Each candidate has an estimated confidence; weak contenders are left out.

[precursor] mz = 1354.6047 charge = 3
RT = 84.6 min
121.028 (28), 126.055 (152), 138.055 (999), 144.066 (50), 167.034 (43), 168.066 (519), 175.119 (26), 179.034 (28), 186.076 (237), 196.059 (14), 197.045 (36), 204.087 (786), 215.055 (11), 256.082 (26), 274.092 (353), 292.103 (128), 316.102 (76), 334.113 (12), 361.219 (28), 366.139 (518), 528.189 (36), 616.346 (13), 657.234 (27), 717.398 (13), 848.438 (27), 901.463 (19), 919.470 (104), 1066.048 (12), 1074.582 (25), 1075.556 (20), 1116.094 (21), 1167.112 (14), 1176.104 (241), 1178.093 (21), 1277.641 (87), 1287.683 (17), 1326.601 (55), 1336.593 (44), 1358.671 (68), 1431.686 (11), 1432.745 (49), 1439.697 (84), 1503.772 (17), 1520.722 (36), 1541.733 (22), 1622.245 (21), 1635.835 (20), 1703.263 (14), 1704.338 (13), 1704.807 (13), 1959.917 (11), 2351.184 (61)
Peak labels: oxonium HexNAc fragment at 138.055, oxonium HexNAc fragment at 144.066, oxonium HexNAc-2H2O at 168.066, y1 at 175.119, oxonium HexNAc-H2O at 186.076, oxonium HexNAc at 204.087, oxonium NeuAc-H2O at 274.092, oxonium NeuAc at 292.103, y3 at 361.219, oxonium HexHexNAc at 366.139, oxonium Hex2HexNAc at 528.189, b5 at 616.346, oxonium HexHexNAcNeuAc at 657.234, b6 at 717.398, b7 at 848.438, b8-H2O at 901.463, b8 at 919.470, Y0(2+) at 1074.582, Y1(2+) at 1176.104, Y2(2+) at 1277.641, b12 at 1287.683, Y3(2+) at 1358.671, Y4(2+) at 1439.697, Y5(2+) at 1520.722, Y1 at 2351.184
Plausible peptides:
  KTLSWTMAPSALGVMN(HexNAc4Hex5NeuAc1)VSVR (confidence 90%)
Chemical formula: C167H277N31O80S2
Monoisotopic mass: 4060.8001 Da
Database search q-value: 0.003
Residues whose order the peaks leave open: K1-W5, P9-L12, G13-V17, S18-V19

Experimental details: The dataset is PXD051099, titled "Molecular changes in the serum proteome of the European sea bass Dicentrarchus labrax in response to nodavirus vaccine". Taxon: Dicentrarchus labrax. Serum proteins run briefly into SDS-PAGE, excised as a single band, trypsin digested; peptides separated by reverse-phase nanoLC (Vanquish Neo) and analysed label-free on an Orbitrap Exploris 480. Proteins were proteolysed with trypsin. Tandem mass spectra were obtained on Orbitrap Exploris 480.